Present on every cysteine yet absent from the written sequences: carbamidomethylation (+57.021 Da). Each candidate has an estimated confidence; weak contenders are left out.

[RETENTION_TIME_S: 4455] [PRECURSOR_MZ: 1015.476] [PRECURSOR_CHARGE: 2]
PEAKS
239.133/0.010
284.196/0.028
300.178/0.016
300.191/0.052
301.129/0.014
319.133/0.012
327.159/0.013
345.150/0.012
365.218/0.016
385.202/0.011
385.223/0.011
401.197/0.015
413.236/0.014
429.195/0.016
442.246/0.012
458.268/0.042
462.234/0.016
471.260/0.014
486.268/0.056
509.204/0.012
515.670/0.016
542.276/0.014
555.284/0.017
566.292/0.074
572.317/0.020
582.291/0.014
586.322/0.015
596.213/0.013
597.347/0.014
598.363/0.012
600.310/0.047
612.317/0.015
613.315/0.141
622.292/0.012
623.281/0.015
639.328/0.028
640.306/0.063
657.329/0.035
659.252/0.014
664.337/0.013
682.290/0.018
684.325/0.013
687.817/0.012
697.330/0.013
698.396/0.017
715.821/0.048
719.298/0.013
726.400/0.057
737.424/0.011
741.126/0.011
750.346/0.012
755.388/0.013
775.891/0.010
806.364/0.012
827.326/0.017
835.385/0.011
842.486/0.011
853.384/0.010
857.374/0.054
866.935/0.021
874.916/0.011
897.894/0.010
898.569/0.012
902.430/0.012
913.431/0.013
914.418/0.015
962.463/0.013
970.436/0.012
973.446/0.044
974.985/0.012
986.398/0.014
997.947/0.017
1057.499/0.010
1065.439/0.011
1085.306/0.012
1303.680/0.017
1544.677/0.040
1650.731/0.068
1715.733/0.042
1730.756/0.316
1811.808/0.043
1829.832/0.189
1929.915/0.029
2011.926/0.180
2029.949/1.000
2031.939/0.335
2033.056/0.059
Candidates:
1. TVVWNGPMGVFEMSNYAK - 90%
Chemical formula: C92H136N22O26S2
Share of listed intensity explained: 51%
Bond coverage: 5 of 17
Precursor neutral mass: 2028.937 Da
Annotation: b3+ = 300.191, internal VVW = 385.223, b4+ = 486.268, a5+ = 572.317, b5+ = 600.310, b6-NH3+ = 640.306, b6+ = 657.329, y13++ = 715.821, y15-NH3++ = 857.374, y14+ = 1544.677, y15+ = 1730.756, y16-H2O+ = 1811.808, y16+ = 1829.832, prec+ = 2029.949

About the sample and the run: The digest was prepared with trypsin.